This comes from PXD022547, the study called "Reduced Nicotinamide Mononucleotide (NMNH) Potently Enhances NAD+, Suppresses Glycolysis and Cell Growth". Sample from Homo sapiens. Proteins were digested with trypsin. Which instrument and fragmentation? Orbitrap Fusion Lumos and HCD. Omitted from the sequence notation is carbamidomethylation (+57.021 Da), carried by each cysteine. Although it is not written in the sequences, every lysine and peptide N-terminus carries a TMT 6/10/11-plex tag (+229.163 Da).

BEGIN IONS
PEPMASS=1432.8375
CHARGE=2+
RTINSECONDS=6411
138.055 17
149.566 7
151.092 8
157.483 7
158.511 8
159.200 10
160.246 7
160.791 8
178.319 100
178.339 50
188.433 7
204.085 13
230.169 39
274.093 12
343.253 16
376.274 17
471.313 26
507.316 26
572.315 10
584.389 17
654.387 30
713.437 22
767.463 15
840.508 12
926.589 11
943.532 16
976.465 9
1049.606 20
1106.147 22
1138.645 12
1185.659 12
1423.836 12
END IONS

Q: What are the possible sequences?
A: LQLETEIEALKEELLFMK [0.99]

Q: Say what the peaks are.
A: 230.17 = cleaved tag; 654.39 = y3; 507.32 = y2; 471.31 = b2; 1106.15 = b15++; 713.44 = b4; 1049.61 = b14++; 376.27 = y1; 584.39 = b3; 943.53 = b6; 343.25 = b1; 767.46 = y4; 1185.66 = b8; 840.51 = y10++; 1423.84 = prec-H2O++; 1138.65 = y7

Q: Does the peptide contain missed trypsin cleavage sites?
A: The peptide has 1, after K11.

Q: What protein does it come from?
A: Keratin, type I cytoskeletal 18 (KRT18, P05783), residues 197 to 214.

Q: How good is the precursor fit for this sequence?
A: Computed m/z 1432.8367, giving +0.5 ppm error.